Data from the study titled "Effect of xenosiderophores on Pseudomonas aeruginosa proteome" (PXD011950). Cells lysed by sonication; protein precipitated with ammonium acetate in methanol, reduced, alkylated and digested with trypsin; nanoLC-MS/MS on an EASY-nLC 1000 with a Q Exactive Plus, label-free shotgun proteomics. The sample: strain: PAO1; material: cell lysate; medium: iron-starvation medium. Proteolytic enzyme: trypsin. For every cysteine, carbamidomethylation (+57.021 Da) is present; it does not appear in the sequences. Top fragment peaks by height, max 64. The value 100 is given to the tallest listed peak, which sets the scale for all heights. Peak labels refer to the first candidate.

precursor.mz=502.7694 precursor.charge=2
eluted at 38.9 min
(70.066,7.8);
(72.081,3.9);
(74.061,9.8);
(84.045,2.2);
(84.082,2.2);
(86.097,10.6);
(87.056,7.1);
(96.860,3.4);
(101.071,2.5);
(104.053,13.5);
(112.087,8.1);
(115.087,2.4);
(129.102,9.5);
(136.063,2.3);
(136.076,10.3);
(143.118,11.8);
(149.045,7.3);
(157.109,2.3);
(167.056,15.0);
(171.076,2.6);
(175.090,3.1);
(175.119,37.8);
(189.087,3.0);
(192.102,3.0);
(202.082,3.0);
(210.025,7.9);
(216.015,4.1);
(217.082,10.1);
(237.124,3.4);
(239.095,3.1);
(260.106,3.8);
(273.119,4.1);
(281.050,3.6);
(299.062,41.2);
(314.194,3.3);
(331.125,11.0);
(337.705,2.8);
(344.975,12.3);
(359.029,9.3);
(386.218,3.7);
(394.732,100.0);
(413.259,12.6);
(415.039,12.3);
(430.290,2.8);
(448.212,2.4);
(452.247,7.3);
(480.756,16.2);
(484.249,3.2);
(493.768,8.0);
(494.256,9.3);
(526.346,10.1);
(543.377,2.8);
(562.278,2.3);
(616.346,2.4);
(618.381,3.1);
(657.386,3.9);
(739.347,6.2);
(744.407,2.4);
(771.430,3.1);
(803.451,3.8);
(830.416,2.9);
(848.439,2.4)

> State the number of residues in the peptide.
Peptide length = 8 residues.

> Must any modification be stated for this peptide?
None.

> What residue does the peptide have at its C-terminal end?
Residue: arginine (R).

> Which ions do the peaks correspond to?
72.081 is imm. V; 74.061 is a1; 86.097 is imm. L/I; 87.056 is imm. N; 104.053 is imm. M; 112.087 is imm. R-NH3; 157.109 is y1-H2O; 175.119 is y1; 189.087 is a2; 217.082 is b2; 314.194 is y2-NH3; 331.125 is b3; 337.705 is y5++; 386.218 is y6-NH3++; 394.732 is y6++; 413.259 is y3-NH3; 430.290 is y3; 452.247 is y7++; 493.768 is prec-H2O++; 494.256 is prec-NH3++; 526.346 is y4-NH3; 543.377 is y4; 657.386 is y5-NH3; 771.430 is y6-NH3; 830.416 is b7

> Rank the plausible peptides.
1. TDNMIVRR: confident, 99%

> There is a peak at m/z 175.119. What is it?
You are looking at y1 at m/z 175.119, which corresponds to the last residue (R), charge 1+.